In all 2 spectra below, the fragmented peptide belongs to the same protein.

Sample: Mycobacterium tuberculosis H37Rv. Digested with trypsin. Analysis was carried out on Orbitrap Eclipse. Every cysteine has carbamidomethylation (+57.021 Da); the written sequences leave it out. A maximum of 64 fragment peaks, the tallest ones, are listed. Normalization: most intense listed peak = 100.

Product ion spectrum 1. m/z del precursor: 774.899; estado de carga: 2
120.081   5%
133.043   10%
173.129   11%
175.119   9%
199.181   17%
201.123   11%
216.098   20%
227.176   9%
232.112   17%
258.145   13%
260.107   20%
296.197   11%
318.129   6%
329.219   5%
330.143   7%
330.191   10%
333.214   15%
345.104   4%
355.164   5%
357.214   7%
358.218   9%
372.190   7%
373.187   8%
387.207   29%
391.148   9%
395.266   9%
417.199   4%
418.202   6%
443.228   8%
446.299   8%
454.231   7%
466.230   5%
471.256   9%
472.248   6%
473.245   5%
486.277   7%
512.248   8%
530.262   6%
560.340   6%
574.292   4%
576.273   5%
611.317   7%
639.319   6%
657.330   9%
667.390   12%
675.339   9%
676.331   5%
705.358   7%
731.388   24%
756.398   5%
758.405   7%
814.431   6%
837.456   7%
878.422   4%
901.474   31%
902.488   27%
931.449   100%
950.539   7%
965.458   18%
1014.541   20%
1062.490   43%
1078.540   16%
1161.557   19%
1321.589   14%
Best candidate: SLGNVLSM(ox)PAM(ox)LQR
How sure: 0.99
Identified fragments: 175.119 -> y1, 731.388 -> y6, 878.422 -> y7, 965.458 -> y8, 1078.540 -> y9, 201.123 -> b2, 258.145 -> b3, 372.190 -> b4, 471.256 -> b5, 667.390 -> y6-CH4SO, 1014.541 -> y9-CH4SO, 355.164 -> b4-NH3, 454.231 -> b5-NH3, 173.129 -> a2
Probable second peptide in the scan: LICVMPENTSVER [z=2] - 227.176 -> b2, 387.207 -> b3, 486.277 -> b4, 705.358 -> y6, 931.449 -> y8, 1062.490 -> y9, 1161.557 -> y10, 1321.589 -> y11

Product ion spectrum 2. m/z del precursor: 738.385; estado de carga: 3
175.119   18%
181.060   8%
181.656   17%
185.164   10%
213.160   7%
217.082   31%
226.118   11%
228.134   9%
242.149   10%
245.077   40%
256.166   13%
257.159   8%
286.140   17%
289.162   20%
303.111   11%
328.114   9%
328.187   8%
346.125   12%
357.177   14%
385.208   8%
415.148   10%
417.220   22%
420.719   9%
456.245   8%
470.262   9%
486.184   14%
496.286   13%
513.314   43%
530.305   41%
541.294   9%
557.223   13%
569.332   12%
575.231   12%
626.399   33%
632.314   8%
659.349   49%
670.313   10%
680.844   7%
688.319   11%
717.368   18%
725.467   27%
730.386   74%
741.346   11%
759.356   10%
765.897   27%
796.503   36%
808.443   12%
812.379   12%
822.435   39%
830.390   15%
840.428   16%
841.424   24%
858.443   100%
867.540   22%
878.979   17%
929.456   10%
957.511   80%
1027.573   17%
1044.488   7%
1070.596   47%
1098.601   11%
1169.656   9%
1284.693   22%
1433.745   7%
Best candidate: DETSAALAAVDVLVQAELQNR
How sure: 0.99
Identified fragments: 175.119 -> y1, 289.162 -> y2, 417.220 -> y3, 530.305 -> y4, 659.349 -> y5, 730.386 -> y6, 858.443 -> y7, 957.511 -> y8, 1070.596 -> y9, 1169.656 -> y10, 1284.693 -> y11, 245.077 -> b2, 346.125 -> b3, 575.231 -> b6, 688.319 -> b7, 759.356 -> b8, 830.390 -> b9, 929.456 -> b10, 1044.488 -> b11, 840.428 -> y7-H2O, 841.424 -> y7-NH3, 420.719 -> y7-H2O^2+, 328.114 -> b3-H2O, 415.148 -> b4-H2O, 486.184 -> b5-H2O, 557.223 -> b6-H2O, 741.346 -> b8-H2O, 812.379 -> b9-H2O, 217.082 -> a2, 185.164 -> int. VL-CO, 213.160 -> int. VL, 228.134 -> int. VQ, 242.149 -> int. LQ, 256.166 -> int. AAL, 286.140 -> int. AVD, 328.187 -> int. DVL, 357.177 -> int. AAVD, 385.208 -> int. AVDV
Probable second peptide in the scan: LGPAITELATHVDDPLLVACAAVLPQLR [z=4] - 513.314 -> y4, 626.399 -> y5, 725.467 -> y6, 796.503 -> y7, 867.540 -> y8, 1027.573 -> y9

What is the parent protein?
Cysteine--tRNA ligase (cysS, P9WFW1).

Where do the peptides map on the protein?
SLGNVLSMPAMLQR (271-284), DETSAALAAVDVLVQAELQNR (406-426).

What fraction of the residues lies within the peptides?
The peptides include 35 of the 469 residues of the protein (7%).